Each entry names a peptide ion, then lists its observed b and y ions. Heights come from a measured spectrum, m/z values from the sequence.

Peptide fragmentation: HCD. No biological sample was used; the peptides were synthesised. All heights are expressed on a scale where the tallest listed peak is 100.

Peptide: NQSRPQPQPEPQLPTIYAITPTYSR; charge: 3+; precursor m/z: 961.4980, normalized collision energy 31
175.119 7 y1
243.109 6 b2
262.151 2 y2
356.180 2 b6²⁺
404.707 3 b7²⁺
425.214 3 y3
468.736 10 b8²⁺
486.242 14 b4
517.262 3 b9²⁺
581.784 9 b10²⁺
623.315 36 y5
630.310 3 b11²⁺
691.869 4 y12²⁺
694.339 16 b12²⁺
711.353 28 b6
724.362 35 y6
750.881 16 b13²⁺
808.406 3 b7
837.446 31 y7
860.967 4 y15²⁺
906.474 3 b16²⁺
908.484 52 y8
936.465 59 b8
974.015 2 y17²⁺
1033.517 2 b9
1071.547 62 y9
1162.560 68 b10
1184.631 13 y10
1259.613 3 b11
1285.679 12 y11
1320.693 4 y23²⁺
1382.731 100 y12
1384.722 13 y24²⁺
1387.671 10 b12
1495.816 7 y13
1500.755 28 b13
1720.927 7 y15

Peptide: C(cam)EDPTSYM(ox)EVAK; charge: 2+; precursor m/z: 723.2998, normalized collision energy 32
147.113 15 y1
218.150 22 y2
290.081 76 b2
317.218 10 y3
405.107 100 b3
446.261 10 y4
521.250 26 y9²⁺
593.296 16 y5
756.360 15 y6
843.392 34 y7
944.439 23 y8
1041.492 88 y9
1156.519 40 y10
1285.562 4 y11

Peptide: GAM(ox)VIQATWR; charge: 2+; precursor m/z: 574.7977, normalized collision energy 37
129.066 8 b2
175.119 26 y1
276.101 81 b3
361.198 12 y2
375.170 17 b4
462.246 14 y3
488.254 3 b5
533.283 36 y4
661.342 87 y5
774.426 100 y6
873.494 62 y7
1020.530 1 y8

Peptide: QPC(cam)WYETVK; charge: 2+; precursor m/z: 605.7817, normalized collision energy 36
147.113 92 y1
226.119 5 b2
246.181 40 y2
347.229 52 y3
476.271 44 y4
493.226 4 y7²⁺
541.752 2 y8²⁺
639.335 100 y5
825.414 44 y6
985.445 34 y7
1064.451 2 b8

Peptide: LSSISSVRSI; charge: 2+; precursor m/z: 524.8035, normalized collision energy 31
132.102 4 y1
201.123 29 b2
219.134 2 y2
288.155 8 b3
375.235 4 y3
381.229 2 y7²⁺
401.239 1 b4
415.740 32 b8²⁺
474.303 6 y4
561.336 22 y5
648.367 100 y6
761.452 18 y7
830.473 4 b8
848.484 50 y8
917.505 4 b9
935.516 29 y9

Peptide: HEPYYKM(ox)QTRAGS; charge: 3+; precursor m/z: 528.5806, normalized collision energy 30
267.109 76 b2
383.679 5 y7²⁺
390.210 5 y4
447.727 4 y8²⁺
491.257 13 y5
527.225 10 b4
610.790 6 y10²⁺
619.316 21 y6
659.316 100 y11²⁺
690.288 14 b5
723.838 7 y12²⁺
766.351 17 y7
818.383 6 b6
894.446 4 y8
1057.510 4 y9

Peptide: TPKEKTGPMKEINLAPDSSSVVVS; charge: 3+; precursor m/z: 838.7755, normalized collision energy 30
106.050 2 y1
199.108 4 b2
205.118 46 y2
304.187 6 y3
327.203 6 b3
456.245 6 b4
549.802 1 b10²⁺
584.340 6 b5
614.324 2 b11²⁺
664.351 8 y7
670.866 5 b12²⁺
685.388 4 b6
727.887 4 b13²⁺
742.409 2 b7
784.429 18 b14²⁺
819.948 100 b15²⁺
868.474 2 b16²⁺
876.431 2 y9
925.988 8 b17²⁺
947.468 2 y10
969.504 8 b18²⁺
970.503 7 b9
1013.020 8 b19²⁺
1056.536 39 b20²⁺
1106.070 47 b21²⁺
1155.604 23 b22²⁺
1567.851 2 b14
1638.888 7 b15